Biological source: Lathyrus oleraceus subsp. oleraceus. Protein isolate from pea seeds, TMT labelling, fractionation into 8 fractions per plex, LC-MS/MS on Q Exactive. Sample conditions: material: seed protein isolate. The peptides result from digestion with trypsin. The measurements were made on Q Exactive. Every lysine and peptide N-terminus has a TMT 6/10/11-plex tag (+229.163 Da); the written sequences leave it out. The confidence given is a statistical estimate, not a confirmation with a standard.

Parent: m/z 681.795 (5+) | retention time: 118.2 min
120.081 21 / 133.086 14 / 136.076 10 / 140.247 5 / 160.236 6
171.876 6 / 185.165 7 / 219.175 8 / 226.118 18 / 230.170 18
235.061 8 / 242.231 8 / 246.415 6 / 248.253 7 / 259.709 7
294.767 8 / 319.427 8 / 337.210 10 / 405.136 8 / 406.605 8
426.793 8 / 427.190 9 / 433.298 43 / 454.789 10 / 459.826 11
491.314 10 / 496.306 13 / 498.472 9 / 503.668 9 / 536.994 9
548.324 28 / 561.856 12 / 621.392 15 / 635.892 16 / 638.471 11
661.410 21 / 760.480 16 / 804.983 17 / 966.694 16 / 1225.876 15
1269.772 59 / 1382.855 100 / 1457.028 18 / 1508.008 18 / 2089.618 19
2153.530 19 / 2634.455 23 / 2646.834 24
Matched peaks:
120.081 → imm F
136.076 → imm Y
226.118 → PQ internal
230.170 → cleaved tag
337.210 → b5^3+
433.298 → y2
454.789 → b4^2+
496.306 → b5-18^2+
548.324 → y3
561.856 → b6^2+
661.410 → y4
760.480 → y5
1269.772 → b7
1382.855 → b8
2634.455 → y21
Possible sequences:
1. SKPHTLFLPQYTDADFILVVLN(deam)GK, 0.90
Mods: deamidation on N22
Explained intensity: 52%
Protein match: Vicilin 47k (vc-2, D3VNE2)
Stretches of unproven order: S1-P3, P9-V19, G23-K24